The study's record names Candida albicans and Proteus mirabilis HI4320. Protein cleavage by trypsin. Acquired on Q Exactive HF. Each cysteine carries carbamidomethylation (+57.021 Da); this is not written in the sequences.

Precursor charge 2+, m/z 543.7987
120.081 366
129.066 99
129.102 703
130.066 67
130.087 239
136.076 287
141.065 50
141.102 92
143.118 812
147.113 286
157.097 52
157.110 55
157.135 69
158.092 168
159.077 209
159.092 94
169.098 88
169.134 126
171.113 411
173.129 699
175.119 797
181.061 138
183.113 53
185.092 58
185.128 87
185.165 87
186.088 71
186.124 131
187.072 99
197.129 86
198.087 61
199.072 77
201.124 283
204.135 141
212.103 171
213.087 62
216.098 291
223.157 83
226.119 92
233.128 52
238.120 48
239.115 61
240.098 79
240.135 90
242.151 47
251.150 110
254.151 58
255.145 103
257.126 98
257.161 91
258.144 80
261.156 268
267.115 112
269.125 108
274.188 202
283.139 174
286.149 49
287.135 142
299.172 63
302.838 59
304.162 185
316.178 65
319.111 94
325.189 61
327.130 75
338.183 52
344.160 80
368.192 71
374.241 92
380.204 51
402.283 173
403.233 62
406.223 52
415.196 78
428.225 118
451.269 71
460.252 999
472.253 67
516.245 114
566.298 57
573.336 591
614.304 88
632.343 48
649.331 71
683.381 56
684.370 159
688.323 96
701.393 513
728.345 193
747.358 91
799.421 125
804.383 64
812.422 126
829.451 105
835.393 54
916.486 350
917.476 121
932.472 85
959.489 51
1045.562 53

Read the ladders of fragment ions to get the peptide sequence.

The uncharged mass of the precursor at m/z 543.7987 (2+) is 1085.583 Da.

Reading from the C-terminal end, the y series starts at water plus a proton (19.018):
y1 175.119: +156.101 = R
y2 304.162: +129.043 = E
y3 403.233: +99.071 = V
y4 460.252: +57.019 = G
y5 573.336: +113.084 = L/I
y6 701.393: +128.057 = Q
y7 829.451: +128.058 = Q
y8 916.486: +87.035 = S
Last y ion to whole peptide (MH+): 170.10 = perhaps A + V, or G + L/I (order unknown)

Starting from a proton (1.007), the b series reads from the N-terminus:
b2 171.113: +170.106 = perhaps A + V, or G + L/I (order unknown)
b3 258.144: +87.031 = S
b ion 684.370: +426.226 = a gap of unknown composition
Remaining mass between the last b ion and MH+ - H2O: 384.21 = a gap of unknown composition

The steps fix [170.106]SQQLGVER, where a mass stands for residues that they leave open. Mass does not tell L from I, so L stands for either.

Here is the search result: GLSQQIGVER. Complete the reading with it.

170.106 Da is GL, whose residues add up to 170.106.
Calculated mass 1085.583 Da; observed 1085.583 Da.

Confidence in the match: confident
Peaks accounted for:
ion	m/z
y1	175.119
y2	304.162
y3	403.233
y4	460.252
y5	573.336
y6	701.393
y7	829.451
y8	916.486
b2	171.113
b3	258.144
b7	684.370
y1-H2O	157.110
y1-NH3	158.092
y2-H2O	286.149
y2-NH3	287.135
y6-H2O	683.381
y7-NH3	812.422
y7-H2O^2+	406.223
b3-H2O	240.135
b4-H2O	368.192
a2	143.118
internal QIG	299.172